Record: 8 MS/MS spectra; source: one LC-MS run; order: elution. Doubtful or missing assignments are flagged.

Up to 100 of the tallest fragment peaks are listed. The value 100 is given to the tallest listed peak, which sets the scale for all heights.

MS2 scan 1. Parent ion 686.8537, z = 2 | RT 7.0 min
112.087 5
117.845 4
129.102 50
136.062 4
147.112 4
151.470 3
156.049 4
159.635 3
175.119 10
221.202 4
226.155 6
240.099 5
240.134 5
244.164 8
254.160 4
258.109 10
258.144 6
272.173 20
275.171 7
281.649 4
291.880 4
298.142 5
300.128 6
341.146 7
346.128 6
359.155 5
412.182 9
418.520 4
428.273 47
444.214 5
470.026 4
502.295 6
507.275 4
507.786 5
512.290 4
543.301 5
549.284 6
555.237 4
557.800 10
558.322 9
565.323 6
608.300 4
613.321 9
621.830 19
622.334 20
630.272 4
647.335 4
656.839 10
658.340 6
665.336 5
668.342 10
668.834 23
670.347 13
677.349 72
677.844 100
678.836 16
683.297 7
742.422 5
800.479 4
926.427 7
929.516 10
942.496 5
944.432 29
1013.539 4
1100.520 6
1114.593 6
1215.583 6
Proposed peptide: EQTAAEKADRPR isolated at M+1
Certainty: high, 99%
What each peak is: {"112.087": "R-17 immonium", "175.119": "y1", "240.099": "b2-18", "240.134": "int(EK-18)", "254.160": "y2-18", "258.109": "b2", "258.144": "int(EK)", "272.173": "y2", "341.146": "b3-18", "359.155": "b3", "412.182": "b4-18", "428.273": "y3", "507.275": "y9^2+", "543.301": "y4", "549.284": "y10-17^2+", "557.800": "y10^2+", "613.321": "y11-17^2+", "621.830": "y11^2+", "622.334": "y11^2+ isotope", "630.272": "b6", "677.349": "precursor-18^2+", "677.844": "precursor-17^2+", "742.422": "y6", "926.427": "b9-18", "942.496": "y8", "944.432": "b9", "1013.539": "y9", "1100.520": "b10", "1114.593": "y10"}

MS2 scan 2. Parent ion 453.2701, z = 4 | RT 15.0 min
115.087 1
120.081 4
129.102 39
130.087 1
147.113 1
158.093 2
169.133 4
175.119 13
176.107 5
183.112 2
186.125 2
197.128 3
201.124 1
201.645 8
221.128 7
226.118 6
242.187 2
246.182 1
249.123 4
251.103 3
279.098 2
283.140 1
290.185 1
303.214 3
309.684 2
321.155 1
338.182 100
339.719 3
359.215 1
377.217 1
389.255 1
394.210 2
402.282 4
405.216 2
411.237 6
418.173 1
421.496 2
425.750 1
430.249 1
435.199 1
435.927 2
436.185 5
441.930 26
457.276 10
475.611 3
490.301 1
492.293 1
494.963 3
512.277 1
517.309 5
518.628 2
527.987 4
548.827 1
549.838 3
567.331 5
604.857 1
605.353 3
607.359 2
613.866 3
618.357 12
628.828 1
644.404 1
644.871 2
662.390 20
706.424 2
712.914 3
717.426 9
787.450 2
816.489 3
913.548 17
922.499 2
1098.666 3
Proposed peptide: ISSIKDIIDFVYIKR
Certainty: very low, 25%
What each peak is: {"120.081": "F immonium", "158.093": "y1-17", "175.119": "y1", "183.112": "b2-18", "201.124": "b2", "290.185": "y4^2+", "303.214": "y2", "339.719": "y5^2+"}

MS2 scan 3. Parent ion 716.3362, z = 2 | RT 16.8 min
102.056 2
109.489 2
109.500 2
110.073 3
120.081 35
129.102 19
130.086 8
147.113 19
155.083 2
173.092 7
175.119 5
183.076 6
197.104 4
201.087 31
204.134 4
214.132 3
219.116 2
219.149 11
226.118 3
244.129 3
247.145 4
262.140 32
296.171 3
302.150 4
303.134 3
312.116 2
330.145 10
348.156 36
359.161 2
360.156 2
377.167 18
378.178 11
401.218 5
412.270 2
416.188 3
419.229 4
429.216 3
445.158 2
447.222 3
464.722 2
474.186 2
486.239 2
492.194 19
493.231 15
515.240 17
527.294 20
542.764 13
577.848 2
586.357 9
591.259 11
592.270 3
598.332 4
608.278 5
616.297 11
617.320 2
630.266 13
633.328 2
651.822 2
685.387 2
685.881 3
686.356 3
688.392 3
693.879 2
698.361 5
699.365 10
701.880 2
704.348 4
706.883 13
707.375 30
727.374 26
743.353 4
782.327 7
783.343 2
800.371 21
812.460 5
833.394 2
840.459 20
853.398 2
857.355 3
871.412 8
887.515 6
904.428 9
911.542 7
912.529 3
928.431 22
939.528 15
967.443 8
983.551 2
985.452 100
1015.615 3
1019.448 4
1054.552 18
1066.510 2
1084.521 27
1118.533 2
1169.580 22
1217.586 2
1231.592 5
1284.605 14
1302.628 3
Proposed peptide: EAFVGGAGIDHC(pam)GK
Certainty: fairly high, 90%
What each peak is: {"102.056": "a1", "110.073": "H immonium", "120.081": "F immonium", "129.102": "y1-18", "130.086": "y1-17", "147.113": "y1", "173.092": "a2", "183.076": "b2-18", "201.087": "b2", "204.134": "y2", "219.149": "int(FV-28)", "247.145": "int(FV)", "330.145": "b3-18", "348.156": "b3", "378.178": "y3", "419.229": "a4", "429.216": "b4-18", "447.222": "b4", "464.722": "y9^2+", "486.239": "b5-18", "493.231": "y10^2+", "515.240": "y4", "542.764": "y11^2+", "616.297": "y12^2+", "630.266": "y5", "651.822": "y13^2+", "743.353": "y6", "783.343": "y7-17", "800.371": "y7", "853.398": "y8-18", "871.412": "y8", "928.431": "y9", "967.443": "y10-18", "985.452": "y10", "1066.510": "y11-18", "1084.521": "y11", "1231.592": "y12", "1284.605": "y13-18", "1302.628": "y13"}

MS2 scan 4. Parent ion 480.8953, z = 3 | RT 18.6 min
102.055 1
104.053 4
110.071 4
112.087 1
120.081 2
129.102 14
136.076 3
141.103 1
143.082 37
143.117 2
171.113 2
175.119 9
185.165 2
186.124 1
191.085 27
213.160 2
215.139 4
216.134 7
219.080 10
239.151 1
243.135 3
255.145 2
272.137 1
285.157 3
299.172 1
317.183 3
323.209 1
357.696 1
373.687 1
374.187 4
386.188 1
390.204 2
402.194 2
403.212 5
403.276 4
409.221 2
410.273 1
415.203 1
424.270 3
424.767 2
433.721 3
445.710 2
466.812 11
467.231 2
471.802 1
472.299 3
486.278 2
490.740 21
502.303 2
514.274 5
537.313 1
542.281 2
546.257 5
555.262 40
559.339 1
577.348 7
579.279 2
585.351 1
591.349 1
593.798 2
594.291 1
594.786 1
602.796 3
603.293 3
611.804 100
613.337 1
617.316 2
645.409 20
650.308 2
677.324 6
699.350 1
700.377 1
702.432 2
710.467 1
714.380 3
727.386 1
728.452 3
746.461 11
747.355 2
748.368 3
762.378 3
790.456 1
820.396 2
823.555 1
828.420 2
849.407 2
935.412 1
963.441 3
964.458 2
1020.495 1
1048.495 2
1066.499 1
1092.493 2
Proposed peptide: SMLENSGYRPMR
Certainty: medium, 75%
Next best: AM(ox)LENSGYRPMR, very low, 20%
More than one peptide fits the precursor and some of the fragments.
What each peak is (best match): {"102.055": "E immonium", "104.053": "M immonium", "112.087": "R-17 immonium", "136.076": "Y immonium", "175.119": "y1", "191.085": "a2", "215.139": "int(LE-28)", "219.080": "b2", "243.135": "int(LE)", "386.188": "y3-17", "390.204": "y6^2+", "403.212": "y3", "433.721": "y7^2+", "490.740": "y8^2+", "546.257": "y9-18^2+", "555.262": "y9^2+", "602.796": "y10-18^2+", "603.293": "y10-17^2+", "611.804": "y10^2+", "677.324": "y11^2+", "762.378": "y6-17", "849.407": "y7-17", "963.441": "y8-17", "1092.493": "y9-17"}

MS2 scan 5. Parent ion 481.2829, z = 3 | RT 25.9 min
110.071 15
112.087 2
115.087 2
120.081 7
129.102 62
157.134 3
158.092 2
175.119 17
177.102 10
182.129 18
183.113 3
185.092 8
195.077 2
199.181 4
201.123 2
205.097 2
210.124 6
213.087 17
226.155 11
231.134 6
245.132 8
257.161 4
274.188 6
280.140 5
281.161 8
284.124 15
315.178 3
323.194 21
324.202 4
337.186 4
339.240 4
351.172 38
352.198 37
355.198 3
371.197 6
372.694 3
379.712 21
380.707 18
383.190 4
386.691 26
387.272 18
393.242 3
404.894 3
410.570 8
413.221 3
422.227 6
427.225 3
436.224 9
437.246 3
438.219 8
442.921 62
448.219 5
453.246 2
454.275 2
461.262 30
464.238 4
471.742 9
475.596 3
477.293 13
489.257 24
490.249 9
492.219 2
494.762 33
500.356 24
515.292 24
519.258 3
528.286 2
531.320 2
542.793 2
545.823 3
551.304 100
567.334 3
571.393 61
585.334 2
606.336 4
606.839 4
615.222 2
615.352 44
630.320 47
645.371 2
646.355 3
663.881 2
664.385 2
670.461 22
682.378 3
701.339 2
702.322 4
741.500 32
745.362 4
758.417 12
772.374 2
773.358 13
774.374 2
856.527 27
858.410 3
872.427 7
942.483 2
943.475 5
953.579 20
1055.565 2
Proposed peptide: no confident match

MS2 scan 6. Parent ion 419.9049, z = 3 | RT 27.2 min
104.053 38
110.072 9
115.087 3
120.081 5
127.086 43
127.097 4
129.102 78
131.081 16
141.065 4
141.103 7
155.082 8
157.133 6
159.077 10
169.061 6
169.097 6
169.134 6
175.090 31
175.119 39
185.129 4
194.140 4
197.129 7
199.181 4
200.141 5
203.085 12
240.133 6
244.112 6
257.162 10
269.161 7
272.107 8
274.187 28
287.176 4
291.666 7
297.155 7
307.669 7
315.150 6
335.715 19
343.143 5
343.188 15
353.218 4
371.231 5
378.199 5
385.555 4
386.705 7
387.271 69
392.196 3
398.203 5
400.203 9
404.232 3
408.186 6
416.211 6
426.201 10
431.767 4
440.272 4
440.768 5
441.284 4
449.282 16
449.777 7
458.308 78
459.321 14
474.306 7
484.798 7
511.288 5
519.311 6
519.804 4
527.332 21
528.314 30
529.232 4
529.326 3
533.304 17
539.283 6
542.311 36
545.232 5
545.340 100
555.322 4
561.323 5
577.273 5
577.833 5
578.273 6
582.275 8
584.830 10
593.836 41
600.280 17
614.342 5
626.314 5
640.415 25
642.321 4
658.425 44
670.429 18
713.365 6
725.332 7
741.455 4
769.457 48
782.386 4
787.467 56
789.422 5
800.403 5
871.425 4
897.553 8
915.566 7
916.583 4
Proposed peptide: no confident match

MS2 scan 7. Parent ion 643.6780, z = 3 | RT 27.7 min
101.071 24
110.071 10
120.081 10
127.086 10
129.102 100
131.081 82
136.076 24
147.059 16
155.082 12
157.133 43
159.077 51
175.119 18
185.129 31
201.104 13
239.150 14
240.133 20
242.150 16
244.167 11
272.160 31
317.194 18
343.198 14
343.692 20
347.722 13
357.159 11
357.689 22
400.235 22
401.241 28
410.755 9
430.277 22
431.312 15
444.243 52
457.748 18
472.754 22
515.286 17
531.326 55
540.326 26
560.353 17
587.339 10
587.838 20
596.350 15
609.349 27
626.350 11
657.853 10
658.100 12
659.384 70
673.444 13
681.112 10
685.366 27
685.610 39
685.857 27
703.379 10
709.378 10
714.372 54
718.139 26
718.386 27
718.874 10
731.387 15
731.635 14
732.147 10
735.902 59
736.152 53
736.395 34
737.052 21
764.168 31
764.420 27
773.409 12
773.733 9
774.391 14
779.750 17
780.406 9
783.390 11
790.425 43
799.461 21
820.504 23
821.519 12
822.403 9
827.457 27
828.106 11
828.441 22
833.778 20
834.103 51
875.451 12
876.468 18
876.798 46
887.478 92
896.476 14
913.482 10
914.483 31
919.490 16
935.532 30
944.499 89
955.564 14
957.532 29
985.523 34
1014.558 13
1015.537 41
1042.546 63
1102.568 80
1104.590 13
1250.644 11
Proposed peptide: GIRVNC(pam)ISAGPMQTLAAR
Certainty: medium, 75%
What each peak is: {"101.071": "Q immonium", "175.119": "y1", "272.160": "int(ISA)", "317.194": "y3", "343.198": "int(QTL)", "357.159": "int(PMQ)", "357.689": "b6^2+", "430.277": "y4", "444.243": "y8^2+", "457.748": "b8^2+", "472.754": "y9^2+", "531.326": "y5", "540.326": "b5", "659.384": "y6", "714.372": "b6", "790.425": "y7", "799.461": "a7", "827.457": "b7", "887.478": "y8", "896.476": "b8-18", "914.483": "b8", "944.499": "y9", "957.532": "a9", "985.523": "b9", "1014.558": "a10", "1015.537": "y10", "1042.546": "b10", "1102.568": "y11"}

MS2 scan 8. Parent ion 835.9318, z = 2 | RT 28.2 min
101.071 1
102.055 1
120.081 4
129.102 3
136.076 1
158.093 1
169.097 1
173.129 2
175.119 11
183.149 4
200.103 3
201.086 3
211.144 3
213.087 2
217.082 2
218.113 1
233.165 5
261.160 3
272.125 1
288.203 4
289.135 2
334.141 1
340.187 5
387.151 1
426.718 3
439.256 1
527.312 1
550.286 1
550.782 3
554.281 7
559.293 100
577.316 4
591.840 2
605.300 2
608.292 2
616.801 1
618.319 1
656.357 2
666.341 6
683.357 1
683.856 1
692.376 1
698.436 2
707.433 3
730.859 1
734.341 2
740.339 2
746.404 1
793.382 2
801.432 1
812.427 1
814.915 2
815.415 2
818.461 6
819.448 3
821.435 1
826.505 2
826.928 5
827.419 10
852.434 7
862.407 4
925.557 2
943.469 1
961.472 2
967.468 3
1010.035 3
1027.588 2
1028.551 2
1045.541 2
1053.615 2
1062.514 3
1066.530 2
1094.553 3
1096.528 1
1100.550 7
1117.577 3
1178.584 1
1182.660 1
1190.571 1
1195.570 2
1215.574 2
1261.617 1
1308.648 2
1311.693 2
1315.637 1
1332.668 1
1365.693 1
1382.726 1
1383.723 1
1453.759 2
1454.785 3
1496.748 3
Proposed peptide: PLEVDPARSESLAMR
Certainty: high, 99%
What each peak is: {"102.055": "E immonium", "158.093": "y1-17", "169.097": "int(PA)", "175.119": "y1", "183.149": "a2", "211.144": "b2", "213.087": "int(DP)", "217.082": "int(SE)", "289.135": "y2-17", "340.187": "b3", "439.256": "b4", "550.286": "y10-18^2+", "550.782": "y10-17^2+", "554.281": "b5", "559.293": "y10^2+", "577.316": "y5", "608.292": "y11-17^2+", "616.801": "y11^2+", "666.341": "y12^2+", "683.357": "b13^2+", "683.856": "b13^2+ isotope", "730.859": "y13^2+", "793.382": "y7", "826.928": "precursor-18^2+", "827.419": "precursor-17^2+", "1094.553": "b10", "1100.550": "y10-17", "1117.577": "y10", "1215.574": "y11-17", "1365.693": "b13", "1496.748": "b14"}

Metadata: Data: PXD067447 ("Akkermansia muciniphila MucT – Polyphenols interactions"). Sample source (organism): Akkermansia muciniphila ATCC BAA-835. The sample: strain: MucT (ATCC BAA-835); material: cells; medium: basal medium; treatment: vehicle control; time: 21 h. Digestion: trypsin. Spectra were acquired by HCD fragmentation; the instrument was Orbitrap Exploris 480.